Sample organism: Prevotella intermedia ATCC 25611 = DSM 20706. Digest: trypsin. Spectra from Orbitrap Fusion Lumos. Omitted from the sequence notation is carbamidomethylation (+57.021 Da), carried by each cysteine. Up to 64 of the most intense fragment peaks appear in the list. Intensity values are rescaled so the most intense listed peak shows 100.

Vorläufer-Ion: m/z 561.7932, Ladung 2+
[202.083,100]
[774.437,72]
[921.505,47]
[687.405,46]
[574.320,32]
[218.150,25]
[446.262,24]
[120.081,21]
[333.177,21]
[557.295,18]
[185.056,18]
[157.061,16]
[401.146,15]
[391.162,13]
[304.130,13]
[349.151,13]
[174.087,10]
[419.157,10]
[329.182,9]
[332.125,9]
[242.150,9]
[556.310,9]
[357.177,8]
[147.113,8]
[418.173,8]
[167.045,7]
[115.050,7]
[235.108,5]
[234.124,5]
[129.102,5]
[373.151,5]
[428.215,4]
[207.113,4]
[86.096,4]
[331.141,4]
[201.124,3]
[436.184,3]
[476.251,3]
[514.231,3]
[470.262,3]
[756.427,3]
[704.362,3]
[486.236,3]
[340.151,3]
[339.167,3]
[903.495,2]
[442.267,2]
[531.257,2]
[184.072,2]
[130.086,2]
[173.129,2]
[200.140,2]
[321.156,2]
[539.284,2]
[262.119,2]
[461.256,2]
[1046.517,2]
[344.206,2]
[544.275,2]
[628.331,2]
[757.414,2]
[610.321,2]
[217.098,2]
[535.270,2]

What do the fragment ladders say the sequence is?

The uncharged mass of the precursor at m/z 561.7932 (2+) is 1121.572 Da.

y ladder from the C-terminus, baseline water + proton = 19.018:
y1 147.113: +128.095 = K
y2 218.150: +71.037 = A
y3 333.177: +115.027 = D
y4 446.262: +113.085 = L/I
y5 574.320: +128.058 = Q
y6 687.405: +113.085 = L/I
y7 774.437: +87.032 = S
y8 921.505: +147.068 = F
Subtract the last y ion from the whole peptide (MH+): 201.07 = a gap consistent with N + S

The b ions, taken from the N-terminus, build up from a proton (1.007):
b2 202.083: +201.076 = a gap consistent with N + S
b3 349.151: +147.068 = F
b4 436.184: +87.033 = S

That gives <gap 201.076>FSLQLDAK; these steps do not settle the rest. I and L are not distinguished.

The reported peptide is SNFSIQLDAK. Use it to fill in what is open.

201.076: SN, 201.075 by calculation
Peptide mass: 1121.572 Da (calculated).

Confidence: firm, 99%
Annotated peaks: 86.10 imm. L/I, 120.08 imm. F, 129.10 y1-H2O, 130.09 y1-NH3, 147.11 y1, 174.09 a2, 184.07 b2-H2O, 185.06 b2-NH3, 200.14 y2-H2O, 201.12 y2-NH3, 202.08 b2, 207.11 FS-CO internal, 217.10 FS-H2O internal, 218.15 y2, 234.12 NF-CO internal, 235.11 FS internal, 242.15 IQ internal, 262.12 NF internal, 321.16 a3, 329.18 SIQ internal, 331.14 b3-H2O, 332.13 b3-NH3, 333.18 y3, 344.21 y6 2+, 349.15 b3, 357.18 QLD internal, 418.17 b4-H2O, 419.16 b4-NH3, 428.22 QLDA internal, 436.18 b4, 442.27 SIQL internal, 446.26 y4, 461.26 y8 2+, 470.26 IQLD internal, 476.25 FSIQ internal, 531.26 b5-H2O, 556.31 y5-H2O, 557.30 y5-NH3, 574.32 y5, 687.41 y6, 756.43 y7-H2O, 757.41 y7-NH3, 774.44 y7, 903.50 y8-H2O, 921.51 y8